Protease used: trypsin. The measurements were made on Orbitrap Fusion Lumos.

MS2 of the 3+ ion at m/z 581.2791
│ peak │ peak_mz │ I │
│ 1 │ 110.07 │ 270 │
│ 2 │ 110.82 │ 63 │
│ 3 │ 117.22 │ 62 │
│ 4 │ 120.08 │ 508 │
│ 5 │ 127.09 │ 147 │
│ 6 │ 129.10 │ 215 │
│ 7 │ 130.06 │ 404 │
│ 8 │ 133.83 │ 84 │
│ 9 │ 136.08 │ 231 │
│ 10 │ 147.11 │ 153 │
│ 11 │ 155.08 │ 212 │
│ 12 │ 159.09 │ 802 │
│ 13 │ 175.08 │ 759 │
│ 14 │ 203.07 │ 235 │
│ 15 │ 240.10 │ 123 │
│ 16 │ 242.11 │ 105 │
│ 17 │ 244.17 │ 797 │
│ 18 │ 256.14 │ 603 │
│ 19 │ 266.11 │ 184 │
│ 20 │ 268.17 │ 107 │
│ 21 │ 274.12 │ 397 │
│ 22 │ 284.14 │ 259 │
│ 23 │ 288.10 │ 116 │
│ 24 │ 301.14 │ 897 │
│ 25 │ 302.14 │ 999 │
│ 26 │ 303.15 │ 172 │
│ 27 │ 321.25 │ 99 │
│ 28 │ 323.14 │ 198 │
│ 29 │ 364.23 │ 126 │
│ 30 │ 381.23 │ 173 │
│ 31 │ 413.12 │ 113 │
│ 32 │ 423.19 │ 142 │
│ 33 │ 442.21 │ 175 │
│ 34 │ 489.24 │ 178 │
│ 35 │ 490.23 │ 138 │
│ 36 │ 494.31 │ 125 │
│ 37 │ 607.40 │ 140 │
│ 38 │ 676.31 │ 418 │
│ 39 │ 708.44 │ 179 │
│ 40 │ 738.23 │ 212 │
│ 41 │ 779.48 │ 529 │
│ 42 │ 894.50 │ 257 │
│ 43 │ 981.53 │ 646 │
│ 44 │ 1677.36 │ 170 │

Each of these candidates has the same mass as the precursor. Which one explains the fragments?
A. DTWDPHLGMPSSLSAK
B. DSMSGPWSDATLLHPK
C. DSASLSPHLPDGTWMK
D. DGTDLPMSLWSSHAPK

The answer is B. Matching b and y ions: 1 for A, 10 for B, 2 for C and 2 for D.

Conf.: near certain, 99%
Ions assigned: 159.09 (imm(W)); 244.17 (y(2)); 981.53 (y(9)); 779.48 (y(7)); 110.07 (imm(H)); 894.50 (y(8)); 203.07 (b(2)); 129.10 (y(1)-H2O); 708.44 (y(6)); 381.23 (y(3)); 147.11 (y(1)); 607.40 (y(5)); 494.31 (y(4))